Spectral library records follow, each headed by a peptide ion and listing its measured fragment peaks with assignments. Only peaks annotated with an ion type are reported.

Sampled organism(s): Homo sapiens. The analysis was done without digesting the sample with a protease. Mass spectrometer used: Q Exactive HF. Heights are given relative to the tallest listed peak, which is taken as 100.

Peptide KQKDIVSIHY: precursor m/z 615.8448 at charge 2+
86.10 51 imm L/I
101.07 13 imm Q
101.11 5 a1+
110.07 100 imm H
136.08 26 imm Y
182.08 7 y1+
239.15 26 b2-H2O+
240.13 27 b2-NH3+
257.16 12 b2+
301.13 13 y2-H2O+
319.14 83 y2+
437.25 9 internal VSIH
482.27 7 b4-H2O+
519.26 11 y4+
525.31 14 b9++
618.33 9 y5+
731.41 14 y6+
846.44 15 y7+
912.55 51 b8+
974.53 36 y8+
Match confidence: 0.99

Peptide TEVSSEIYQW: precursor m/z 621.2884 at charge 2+
86.10 32 imm L/I
101.07 15 imm Q
136.08 100 imm Y
159.09 28 imm W
187.11 7 internal VS
203.10 19 a2+
205.10 59 y1+
217.08 5 internal SE
231.10 52 b2+
292.13 39 internal YQ
304.11 11 internal SSE
315.15 41 y2-H2O+
316.13 43 y2-NH3+
330.17 21 b3+
333.16 13 y2+
399.19 11 b4-H2O+
417.20 19 b4+
479.19 7 y3-NH3+
496.22 8 y3+
615.27 17 b6-H2O+
633.27 23 b6+
728.34 29 b7-H2O+
746.36 16 b7+
Match confidence: 0.99